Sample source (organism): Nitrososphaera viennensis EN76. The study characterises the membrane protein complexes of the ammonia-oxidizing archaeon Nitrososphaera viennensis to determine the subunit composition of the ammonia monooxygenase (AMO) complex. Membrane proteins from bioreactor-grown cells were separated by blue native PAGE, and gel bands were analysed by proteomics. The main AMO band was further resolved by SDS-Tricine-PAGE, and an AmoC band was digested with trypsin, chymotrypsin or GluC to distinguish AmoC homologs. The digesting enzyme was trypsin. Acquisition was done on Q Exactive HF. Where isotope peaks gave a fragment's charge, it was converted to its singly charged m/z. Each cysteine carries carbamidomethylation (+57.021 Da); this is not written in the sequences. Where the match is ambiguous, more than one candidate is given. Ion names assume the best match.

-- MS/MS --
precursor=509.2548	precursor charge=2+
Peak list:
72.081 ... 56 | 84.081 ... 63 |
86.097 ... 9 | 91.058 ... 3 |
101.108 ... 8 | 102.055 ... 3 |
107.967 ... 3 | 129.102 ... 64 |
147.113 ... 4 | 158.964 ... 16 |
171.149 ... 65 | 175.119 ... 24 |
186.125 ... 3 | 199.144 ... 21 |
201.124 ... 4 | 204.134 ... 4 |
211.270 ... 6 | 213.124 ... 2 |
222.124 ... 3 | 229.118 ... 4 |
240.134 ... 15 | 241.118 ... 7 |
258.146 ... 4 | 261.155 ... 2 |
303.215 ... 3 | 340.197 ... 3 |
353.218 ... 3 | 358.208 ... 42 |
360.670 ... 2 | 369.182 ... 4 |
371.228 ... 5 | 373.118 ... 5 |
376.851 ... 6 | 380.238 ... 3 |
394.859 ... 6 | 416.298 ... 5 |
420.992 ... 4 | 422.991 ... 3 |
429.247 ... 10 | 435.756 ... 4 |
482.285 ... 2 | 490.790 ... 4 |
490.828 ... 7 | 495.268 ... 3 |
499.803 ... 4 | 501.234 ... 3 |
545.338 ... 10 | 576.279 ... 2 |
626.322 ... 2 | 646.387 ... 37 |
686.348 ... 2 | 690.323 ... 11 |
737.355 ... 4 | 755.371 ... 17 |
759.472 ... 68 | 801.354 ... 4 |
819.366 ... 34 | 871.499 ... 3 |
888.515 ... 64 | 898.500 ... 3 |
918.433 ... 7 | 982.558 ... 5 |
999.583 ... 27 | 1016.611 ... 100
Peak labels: 72.081 (V immonium), 84.081 (K-NH3 immonium), 101.108 (K immonium), 102.055 (E immonium), 129.102 (y1-H2O), 147.113 (y1), 171.149 (a2), 186.125 (y2-H2O), 199.144 (b2), 204.134 (y2), 261.155 (y3), 340.197 (y4-H2O), 358.208 (y4), 429.247 (y5), 576.279 (y6), 626.322 (y7-CH4SO), 690.323 (y7), 755.371 (y8-CH4SO), 801.354 (y8-H2O), 819.366 (y8), 918.433 (y9)
Interpretation: VVENM[+15.9949]APGGK
Conf.: high
Other possibilities: none close
Modified residues: oxidation on M5; Chemical formula: C42H72N12O15S; Bonds covered: 9 of 9; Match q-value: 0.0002; Neutral mass: 1016.495 Da